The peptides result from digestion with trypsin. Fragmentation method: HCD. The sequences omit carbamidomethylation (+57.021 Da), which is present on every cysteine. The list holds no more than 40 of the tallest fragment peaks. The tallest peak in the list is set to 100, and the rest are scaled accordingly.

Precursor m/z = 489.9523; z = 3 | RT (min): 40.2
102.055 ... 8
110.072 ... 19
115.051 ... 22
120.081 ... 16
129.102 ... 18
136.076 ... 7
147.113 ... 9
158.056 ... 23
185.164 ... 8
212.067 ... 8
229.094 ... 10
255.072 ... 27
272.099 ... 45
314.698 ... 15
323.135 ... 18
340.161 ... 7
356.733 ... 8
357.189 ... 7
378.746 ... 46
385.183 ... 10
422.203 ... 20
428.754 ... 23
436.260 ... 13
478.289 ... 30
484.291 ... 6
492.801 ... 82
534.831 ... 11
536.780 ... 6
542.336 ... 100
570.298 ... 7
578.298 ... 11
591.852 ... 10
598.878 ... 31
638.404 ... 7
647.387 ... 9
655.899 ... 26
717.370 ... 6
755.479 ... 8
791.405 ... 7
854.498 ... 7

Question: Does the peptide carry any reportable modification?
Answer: Yes. On the peptide: carbamylation on the N-terminus.

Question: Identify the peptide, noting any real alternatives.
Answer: [Carbamyl]-NNLVIDTPRVRK, 0.99

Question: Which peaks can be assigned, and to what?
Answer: 129.102 = y1-H2O, 147.113 = y1, 158.056 = b1, 255.072 = b2-NH3, 272.099 = b2, 357.189 = a3, 378.746 = y6++, 385.183 = b3, 436.260 = y7++, 484.291 = y8-NH3++, 492.801 = y8++, 542.336 = y9++, 598.878 = y10++, 638.404 = y5-NH3, 647.387 = y11-NH3++, 655.899 = y11++

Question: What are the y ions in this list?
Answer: y1, y6, y7, y8, y9, y10 and y11.